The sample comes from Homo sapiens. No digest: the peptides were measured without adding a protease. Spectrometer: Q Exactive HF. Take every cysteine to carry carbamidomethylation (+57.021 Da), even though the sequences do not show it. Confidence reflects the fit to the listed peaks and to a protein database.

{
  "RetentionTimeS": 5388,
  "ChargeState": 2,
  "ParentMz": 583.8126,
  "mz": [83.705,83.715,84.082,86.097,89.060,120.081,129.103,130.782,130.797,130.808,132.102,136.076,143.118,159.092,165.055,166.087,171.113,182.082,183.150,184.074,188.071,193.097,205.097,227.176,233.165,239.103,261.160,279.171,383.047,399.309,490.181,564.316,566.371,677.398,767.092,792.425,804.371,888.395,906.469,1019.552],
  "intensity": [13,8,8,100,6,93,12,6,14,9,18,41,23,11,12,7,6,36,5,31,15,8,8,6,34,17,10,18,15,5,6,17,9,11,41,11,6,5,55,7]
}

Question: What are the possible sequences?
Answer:
1. FLNDIFERI, probability 0.99

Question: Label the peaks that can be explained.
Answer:
* 86.097 = immonium L/I
* 120.081 = immonium F
* 132.102 = y1
* 233.165 = a2
* 261.160 = b2
* 564.316 = y4
* 677.398 = y5
* 792.425 = y6
* 906.469 = y7
* 1019.552 = y8

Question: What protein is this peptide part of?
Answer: Putative histone H2B type 2-C (H2BC20P, Q6DN03), residues 66 to 74; it is shared, with other genes numbering 1.

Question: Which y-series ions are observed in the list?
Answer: y1, y4, y5, y6, y7 and y8.

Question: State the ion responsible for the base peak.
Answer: m/z 86.097, ion immonium L/I, the immonium ion of leucine or isoleucine.

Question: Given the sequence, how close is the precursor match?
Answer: Calculated m/z 583.8139 implies an error of -2.2 ppm.